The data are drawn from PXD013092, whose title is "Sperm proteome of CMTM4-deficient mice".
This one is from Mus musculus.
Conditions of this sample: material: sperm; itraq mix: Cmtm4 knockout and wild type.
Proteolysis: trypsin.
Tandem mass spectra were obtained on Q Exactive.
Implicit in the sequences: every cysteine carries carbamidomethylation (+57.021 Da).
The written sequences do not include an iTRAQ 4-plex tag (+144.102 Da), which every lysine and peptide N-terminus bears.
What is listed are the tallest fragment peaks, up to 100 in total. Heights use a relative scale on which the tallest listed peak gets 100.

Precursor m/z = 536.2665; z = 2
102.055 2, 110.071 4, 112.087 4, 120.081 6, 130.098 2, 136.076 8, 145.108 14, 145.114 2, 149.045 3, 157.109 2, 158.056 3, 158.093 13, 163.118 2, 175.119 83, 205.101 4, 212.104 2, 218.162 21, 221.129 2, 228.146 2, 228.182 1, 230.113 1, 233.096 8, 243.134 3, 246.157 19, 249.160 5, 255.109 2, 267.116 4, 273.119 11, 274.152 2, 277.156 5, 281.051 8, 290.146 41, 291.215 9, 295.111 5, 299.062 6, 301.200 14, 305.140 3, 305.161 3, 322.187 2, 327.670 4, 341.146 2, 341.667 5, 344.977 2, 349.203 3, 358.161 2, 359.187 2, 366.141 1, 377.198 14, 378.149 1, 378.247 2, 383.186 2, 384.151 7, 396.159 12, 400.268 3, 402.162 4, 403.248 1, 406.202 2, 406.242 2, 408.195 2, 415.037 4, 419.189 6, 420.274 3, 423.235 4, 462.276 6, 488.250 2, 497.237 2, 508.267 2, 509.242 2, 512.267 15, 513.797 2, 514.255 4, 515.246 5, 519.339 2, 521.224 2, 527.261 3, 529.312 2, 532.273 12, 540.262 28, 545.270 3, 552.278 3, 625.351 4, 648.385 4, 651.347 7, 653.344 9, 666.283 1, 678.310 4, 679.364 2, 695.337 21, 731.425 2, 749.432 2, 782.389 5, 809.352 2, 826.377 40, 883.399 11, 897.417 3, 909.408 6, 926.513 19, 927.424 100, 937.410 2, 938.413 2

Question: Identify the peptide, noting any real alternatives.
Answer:
1. TMYLEDR (confidence 99%)

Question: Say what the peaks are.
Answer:
102.06	Imm-E
112.09	Imm-R-NH3
136.08	Imm-Y
145.11	tag ion
157.11	y1-H2O
158.09	y1-NH3
175.12	y1
218.16	a1
243.13	int LE
246.16	b1
249.16	int YL-CO
267.12	int MY-CO
273.12	y2-NH3
277.16	int YL
290.15	y2
295.11	int MY
349.20	a2
358.16	int LED
359.19	b2-H2O
377.20	b2
402.16	y3-NH3
408.20	int MYL
419.19	y3
512.27	a3
515.25	y4-NH3
521.22	int YLED
527.26	precursor-H2O++
532.27	y4
540.26	b3
625.35	a4
653.34	b4
678.31	y5-NH3
695.34	y5
782.39	b5
809.35	y6-NH3
826.38	y6
897.42	b6